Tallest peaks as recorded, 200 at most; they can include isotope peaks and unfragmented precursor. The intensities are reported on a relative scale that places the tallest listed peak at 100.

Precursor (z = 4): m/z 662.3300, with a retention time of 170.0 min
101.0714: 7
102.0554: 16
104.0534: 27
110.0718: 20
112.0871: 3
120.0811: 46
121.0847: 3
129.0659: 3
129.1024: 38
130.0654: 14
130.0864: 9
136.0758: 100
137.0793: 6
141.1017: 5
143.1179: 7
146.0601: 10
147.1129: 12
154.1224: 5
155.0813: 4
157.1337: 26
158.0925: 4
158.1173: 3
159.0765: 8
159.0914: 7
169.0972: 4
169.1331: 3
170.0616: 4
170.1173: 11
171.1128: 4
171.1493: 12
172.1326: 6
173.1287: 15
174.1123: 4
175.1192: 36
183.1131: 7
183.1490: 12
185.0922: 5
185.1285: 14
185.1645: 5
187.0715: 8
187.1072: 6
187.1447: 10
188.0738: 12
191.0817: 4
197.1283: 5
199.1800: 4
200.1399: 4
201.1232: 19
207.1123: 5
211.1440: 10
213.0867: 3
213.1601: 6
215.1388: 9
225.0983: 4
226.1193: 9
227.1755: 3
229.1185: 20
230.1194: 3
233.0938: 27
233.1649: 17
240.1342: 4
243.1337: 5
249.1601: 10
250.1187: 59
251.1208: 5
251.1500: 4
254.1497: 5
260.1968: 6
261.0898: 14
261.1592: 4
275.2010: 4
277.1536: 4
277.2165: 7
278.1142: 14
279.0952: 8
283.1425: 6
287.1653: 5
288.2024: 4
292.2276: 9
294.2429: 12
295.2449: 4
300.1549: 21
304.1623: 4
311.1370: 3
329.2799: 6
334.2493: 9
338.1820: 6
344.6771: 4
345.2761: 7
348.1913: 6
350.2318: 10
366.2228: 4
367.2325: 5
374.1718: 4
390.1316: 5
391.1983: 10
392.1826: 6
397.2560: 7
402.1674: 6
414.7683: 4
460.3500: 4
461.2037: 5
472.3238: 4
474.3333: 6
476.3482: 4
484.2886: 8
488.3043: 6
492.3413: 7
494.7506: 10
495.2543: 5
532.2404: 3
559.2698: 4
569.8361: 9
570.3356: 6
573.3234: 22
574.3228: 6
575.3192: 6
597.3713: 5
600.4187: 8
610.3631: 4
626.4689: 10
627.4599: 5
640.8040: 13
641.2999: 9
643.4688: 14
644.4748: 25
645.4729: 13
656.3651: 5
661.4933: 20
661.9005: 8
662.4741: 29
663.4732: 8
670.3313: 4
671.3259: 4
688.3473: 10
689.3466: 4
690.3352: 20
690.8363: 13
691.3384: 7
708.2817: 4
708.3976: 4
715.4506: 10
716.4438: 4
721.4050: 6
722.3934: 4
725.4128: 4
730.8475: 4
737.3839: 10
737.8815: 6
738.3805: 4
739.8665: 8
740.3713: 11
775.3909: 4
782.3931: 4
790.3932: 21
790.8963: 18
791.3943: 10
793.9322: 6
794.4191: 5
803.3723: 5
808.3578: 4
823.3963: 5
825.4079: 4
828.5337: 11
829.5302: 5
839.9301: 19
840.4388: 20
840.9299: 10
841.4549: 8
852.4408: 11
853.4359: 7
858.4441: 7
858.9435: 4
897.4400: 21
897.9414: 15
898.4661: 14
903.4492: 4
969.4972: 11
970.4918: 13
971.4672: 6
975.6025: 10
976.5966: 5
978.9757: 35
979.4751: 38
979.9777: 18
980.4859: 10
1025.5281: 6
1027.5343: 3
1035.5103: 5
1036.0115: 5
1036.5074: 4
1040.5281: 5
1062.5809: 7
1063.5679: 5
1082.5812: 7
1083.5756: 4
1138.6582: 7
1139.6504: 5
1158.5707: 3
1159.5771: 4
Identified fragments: 175.1192 y1 | 573.3234 y5 | 287.1653 y5^2+ | 688.3473 y6 | 344.6771 y6^2+ | 803.3723 y7 | 494.7506 y9^2+ | 559.2698 y10^2+ | 640.8040 y11^2+ | 739.8665 y13^2+ | 790.3932 y14^2+ | 839.9301 y15^2+ | 897.4400 y16^2+ | 978.9757 y17^2+ | 1035.5103 y18^2+ | 278.1142 b2 | 391.1983 b3 | 158.0925 y1-17 | 671.3259 y6-17 | 970.4918 y9-18 | 971.4672 y9-17 | 261.0898 b2-17 | 374.1718 b3-17 | 250.1187 a2 | 300.1549 internal LDA | 348.1913 internal AIY | 392.1826 internal YLD | 101.0714 Q immonium | 102.0554 E immonium | 112.0871 R-17 immonium | 136.0758 Y immonium | 137.0793 Y immonium isotope | 251.1208 a2 isotope | 495.2543 y9^2+ isotope | 574.3228 y5 isotope | 641.2999 y11^2+ isotope | 689.3466 y6 isotope | 740.3713 y13^2+ isotope | 790.8963 y14^2+ isotope | 791.3943 y14^2+ 2nd isotope | 840.4388 y15^2+ isotope | 897.9414 y16^2+ isotope | 979.4751 y17^2+ isotope | 979.9777 y17^2+ 2nd isotope | 980.4859 y17^2+ 3rd isotope | 1036.0115 y18^2+ isotope | 1036.5074 y18^2+ 2nd isotope
Likeliest peptide: NYLDAIYDVTVVYEGKDDGGQRR
Confidence: 0.90
Modifications: none; Chemical formula: C115H176N32O40; Precursor mass error: +7.1 ppm; Explained intensity: 36%; Protein: 1-acyl-sn-glycerol-3-phosphate acyltransferase epsilon (AGPAT5, Q9NUQ2); Taxon: Homo sapiens; Precursor neutral mass: 2645.291 Da; Residues the ladder does not order: N1-Y2, D4-A5, G15-K16, G19-R22

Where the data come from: Species sampled: Homo sapiens. Conditions of this sample: material: peripheral blood mononuclear cells; treatment: inflammatory stimulation; extract: nuclear proteins; method: Q Exactive LC-MS/MS. Proteins were subjected to digestion with trypsin. Fragmentation technique: HCD.